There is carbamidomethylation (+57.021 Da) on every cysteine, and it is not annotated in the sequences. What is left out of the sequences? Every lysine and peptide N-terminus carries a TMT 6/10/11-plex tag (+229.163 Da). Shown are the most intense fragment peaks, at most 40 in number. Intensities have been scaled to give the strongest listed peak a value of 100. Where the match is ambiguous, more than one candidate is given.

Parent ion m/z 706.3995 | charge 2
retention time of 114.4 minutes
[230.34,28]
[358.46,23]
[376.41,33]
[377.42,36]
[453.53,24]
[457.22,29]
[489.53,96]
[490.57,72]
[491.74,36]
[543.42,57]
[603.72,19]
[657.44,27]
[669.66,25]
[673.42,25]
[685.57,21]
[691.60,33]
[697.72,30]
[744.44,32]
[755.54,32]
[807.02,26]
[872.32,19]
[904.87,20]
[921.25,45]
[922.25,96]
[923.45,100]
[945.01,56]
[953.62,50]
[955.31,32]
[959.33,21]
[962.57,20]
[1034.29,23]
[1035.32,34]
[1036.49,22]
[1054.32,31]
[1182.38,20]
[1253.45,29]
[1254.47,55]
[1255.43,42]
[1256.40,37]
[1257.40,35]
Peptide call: QVSITGFFQR (fairly confident)
Modified residues: only the fixed ones; Formula: C62[13C]4H103N16[15N]O17; Theoretical neutral mass: 1410.7822 Da; Mass error: +1.6 ppm; Bond coverage: 4 of 9; Protein's organism: Homo sapiens; Observed mass: 1410.784 Da; Residues the ladder does not order: S3-I4, T5-F7, F8-R10
Peak labels:
[230.34,28] (?)
[358.46,23] (?)
[376.41,33] (?)
[377.42,36] (?)
[453.53,24] (?)
[457.22,29] (b2)
[489.53,96] (?)
[490.57,72] (?)
[491.74,36] (?)
[543.42,57] (?)
[603.72,19] (?)
[657.44,27] (b4)
[669.66,25] (?)
[673.42,25] (?)
[685.57,21] (?)
[691.60,33] (?)
[697.72,30] (precursor-H2O++)
[744.44,32] (?)
[755.54,32] (y6)
[807.02,26] (?)
[872.32,19] (?)
[904.87,20] (?)
[921.25,45] (?)
[922.25,96] (?)
[923.45,100] (?)
[945.01,56] (?)
[953.62,50] (?)
[955.31,32] (y8)
[959.33,21] (?)
[962.57,20] (b7)
[1034.29,23] (?)
[1035.32,34] (?)
[1036.49,22] (?)
[1054.32,31] (y9)
[1182.38,20] (?)
[1253.45,29] (?)
[1254.47,55] (?)
[1255.43,42] (?)
[1256.40,37] (?)
[1257.40,35] (?)

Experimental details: Organism of origin: Homo sapiens. Sample conditions: run type: fraction series; material: hiPSC-derived pancreatic endocrine cells and adult pancreatic islets (mixed in TMT pool); extract: basic pH reversed-phase peptide fraction. Enzymatic digestion was performed using trypsin. The mass spectrometer used was Orbitrap Fusion, with CID as the fragmentation method. MS2 resolution: low (0.5 m/z tolerance).